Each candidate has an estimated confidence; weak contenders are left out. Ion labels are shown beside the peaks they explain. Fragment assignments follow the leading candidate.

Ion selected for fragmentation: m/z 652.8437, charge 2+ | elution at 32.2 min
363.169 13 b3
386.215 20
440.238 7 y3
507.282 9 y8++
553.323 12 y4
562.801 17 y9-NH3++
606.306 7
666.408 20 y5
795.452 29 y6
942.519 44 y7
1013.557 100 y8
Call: YQAFELIH[Carbamidomethyl]AR
Confidence: medium, 70%
Measured neutral mass: 1303.673 Da

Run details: Species sampled: Arabidopsis thaliana. Conditions of this sample: strain: Col-0; time: 2.5 weeks growth; medium: soil, 16 hour photoperiod. The digestion used trypsin. Mass spectrometer used: Q Exactive.